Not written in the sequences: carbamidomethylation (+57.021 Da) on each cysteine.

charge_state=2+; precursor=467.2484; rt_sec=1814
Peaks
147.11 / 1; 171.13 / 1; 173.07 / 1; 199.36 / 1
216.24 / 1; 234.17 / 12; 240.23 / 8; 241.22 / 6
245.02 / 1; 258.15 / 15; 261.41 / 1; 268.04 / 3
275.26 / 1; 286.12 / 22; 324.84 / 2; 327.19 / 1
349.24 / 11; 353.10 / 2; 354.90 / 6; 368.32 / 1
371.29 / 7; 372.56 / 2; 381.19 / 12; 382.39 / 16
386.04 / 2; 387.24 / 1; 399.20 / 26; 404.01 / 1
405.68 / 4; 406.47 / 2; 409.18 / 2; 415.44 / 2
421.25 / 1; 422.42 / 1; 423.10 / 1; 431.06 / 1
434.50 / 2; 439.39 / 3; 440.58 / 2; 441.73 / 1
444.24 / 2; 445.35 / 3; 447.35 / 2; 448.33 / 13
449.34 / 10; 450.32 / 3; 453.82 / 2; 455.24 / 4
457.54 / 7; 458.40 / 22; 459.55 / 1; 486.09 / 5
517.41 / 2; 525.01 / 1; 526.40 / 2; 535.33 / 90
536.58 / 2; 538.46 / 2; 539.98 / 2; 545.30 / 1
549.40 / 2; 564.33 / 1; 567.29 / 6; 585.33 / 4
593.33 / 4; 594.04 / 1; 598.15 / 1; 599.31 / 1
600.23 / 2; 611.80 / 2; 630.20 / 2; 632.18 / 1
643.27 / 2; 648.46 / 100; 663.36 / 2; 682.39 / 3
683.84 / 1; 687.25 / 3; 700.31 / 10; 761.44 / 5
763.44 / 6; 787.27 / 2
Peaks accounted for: 234.17 y_2 +SK | 349.24 y_3 +D | 448.33 y_4 +V | 535.33 y_5 +S | 648.46 y_6 +I | 761.44 y_7 +I | 286.12 b_3 +N(+0.98)GI | 399.20 b_4 +I | 585.33 b_6 +SV | 700.31 b_7 +D | 567.29 b_6-H2O | 682.39 b_7-H2O | 258.15 a_3 | 371.29 a_4 | 381.19 b_4-H2O or y_7++ | 458.40 precursor-H2O++
Assignment: N(+0.98)GIISVDSK
Chance of being right: 0.99
PTMs: deamidation on N1
Chemical formula: C39H68N10O16
Monoisotopic mass: 932.4815 Da
Mass error: +0.8 ppm
Explained intensity: 68%
Neutral mass: 932.482 Da

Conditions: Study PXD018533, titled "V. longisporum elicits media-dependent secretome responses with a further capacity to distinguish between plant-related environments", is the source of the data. Source organism: Verticillium longisporum. Experimental condition: strain: Vl43; material: culture supernatant (exoproteome); medium: simulated xylem medium; time: 4 days in test medium after 4 days pre-culture. The digest was prepared with trypsin. The measurements used LTQ Orbitrap Velos as the mass spectrometer and CID for fragmentation. The fragment scans are low resolution (about ±0.5 m/z).